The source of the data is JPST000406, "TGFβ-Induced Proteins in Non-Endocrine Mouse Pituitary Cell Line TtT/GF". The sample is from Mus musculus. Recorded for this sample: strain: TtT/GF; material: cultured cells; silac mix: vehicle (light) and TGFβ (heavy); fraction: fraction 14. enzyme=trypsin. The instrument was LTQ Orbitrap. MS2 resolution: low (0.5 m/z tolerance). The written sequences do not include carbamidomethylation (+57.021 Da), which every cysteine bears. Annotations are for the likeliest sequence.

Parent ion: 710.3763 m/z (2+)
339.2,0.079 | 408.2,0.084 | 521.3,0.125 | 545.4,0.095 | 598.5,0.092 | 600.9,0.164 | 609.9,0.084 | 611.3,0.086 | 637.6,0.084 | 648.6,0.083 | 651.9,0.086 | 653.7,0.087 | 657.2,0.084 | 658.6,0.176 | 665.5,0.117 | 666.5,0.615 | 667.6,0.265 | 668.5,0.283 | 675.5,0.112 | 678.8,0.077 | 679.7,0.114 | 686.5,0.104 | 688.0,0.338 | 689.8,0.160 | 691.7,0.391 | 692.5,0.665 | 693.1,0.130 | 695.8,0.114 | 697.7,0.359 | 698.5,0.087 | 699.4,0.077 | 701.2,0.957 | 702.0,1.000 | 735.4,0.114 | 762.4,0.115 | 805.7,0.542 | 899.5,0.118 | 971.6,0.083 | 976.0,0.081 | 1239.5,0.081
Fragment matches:
- 408.2: y3
- 521.3: y4
- 545.4: y9²⁺
- 609.9: y10²⁺
- 653.7: y11²⁺
- 668.5: y5
- 701.2: p-H2O²⁺
- 735.4: b7-NH3
- 805.7: y6
- 899.5: b8
- 1239.5: b11
Sequences that fit:
#1 NSENGIHFLLNR(+6) | 99%
Modified residues: a heavy SILAC label on R12; Error: +1.3 ppm; Intensity explained: 30%; Cleavages seen: 8 of 11; Protein's organism: Mus musculus; Observed mass: 1418.738 Da